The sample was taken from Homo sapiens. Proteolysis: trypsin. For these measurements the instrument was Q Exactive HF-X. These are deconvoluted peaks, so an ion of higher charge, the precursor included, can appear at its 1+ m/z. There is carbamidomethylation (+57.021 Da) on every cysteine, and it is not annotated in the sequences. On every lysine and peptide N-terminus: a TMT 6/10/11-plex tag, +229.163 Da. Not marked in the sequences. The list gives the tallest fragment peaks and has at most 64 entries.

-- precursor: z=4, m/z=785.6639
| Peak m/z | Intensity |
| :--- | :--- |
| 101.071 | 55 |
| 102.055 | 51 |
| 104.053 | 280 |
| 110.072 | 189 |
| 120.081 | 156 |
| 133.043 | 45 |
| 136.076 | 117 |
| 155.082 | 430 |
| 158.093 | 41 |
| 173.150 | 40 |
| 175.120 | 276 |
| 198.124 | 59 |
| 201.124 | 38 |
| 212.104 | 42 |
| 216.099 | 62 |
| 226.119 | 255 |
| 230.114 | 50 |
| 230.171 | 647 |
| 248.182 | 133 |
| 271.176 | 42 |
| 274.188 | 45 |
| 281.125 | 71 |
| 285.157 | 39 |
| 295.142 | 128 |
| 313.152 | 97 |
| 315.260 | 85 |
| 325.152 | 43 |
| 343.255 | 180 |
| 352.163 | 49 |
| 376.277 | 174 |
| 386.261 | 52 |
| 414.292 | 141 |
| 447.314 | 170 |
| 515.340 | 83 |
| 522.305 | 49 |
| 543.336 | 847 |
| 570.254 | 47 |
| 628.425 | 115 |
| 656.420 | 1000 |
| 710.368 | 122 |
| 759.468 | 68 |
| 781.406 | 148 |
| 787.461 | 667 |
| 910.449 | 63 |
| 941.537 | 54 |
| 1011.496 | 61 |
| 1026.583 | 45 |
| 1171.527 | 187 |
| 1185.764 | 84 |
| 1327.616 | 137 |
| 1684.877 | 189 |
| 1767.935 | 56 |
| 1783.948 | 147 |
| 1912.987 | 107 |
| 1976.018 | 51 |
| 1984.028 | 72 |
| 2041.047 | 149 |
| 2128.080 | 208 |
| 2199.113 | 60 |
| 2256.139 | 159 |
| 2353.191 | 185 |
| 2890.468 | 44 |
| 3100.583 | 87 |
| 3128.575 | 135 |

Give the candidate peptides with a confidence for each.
{"IAELMPGASGAEVKGVCTEAGMYALR": "99%"}

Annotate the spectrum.
102.055 imm. E; 104.053 imm. M; 133.043 imm. C(cam); 136.076 imm. Y; 155.082 internal PG; 158.093 y1-17; 175.120 y1; 216.099 internal GAS; 226.119 internal PGA; 230.171 intact tag; 271.176 y2-17; 313.152 internal PGAS; 315.260 a1; 343.255 b1; 414.292 b2; 515.340 a3; 522.305 y4; 543.336 b3; 628.425 a4; 656.420 b4; 710.368 y6; 759.468 a5; 781.406 y7; 787.461 b5; 910.449 y8; 941.537 b7; 1011.496 y9; 1171.527 y10; 1327.616 y12; 1684.877 y13; 1783.948 y14; 1912.987 y15; 1984.028 y16; 2041.047 y17; 2128.080 y18; 2199.113 y19; 2256.139 y20; 2353.191 y21

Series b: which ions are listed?
b1, b2, b3, b4, b5 and b7.

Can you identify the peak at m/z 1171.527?
m/z 1171.527 is labelled y10, which refers to the last 10 residues (CTEAGMYALR), charge 1+.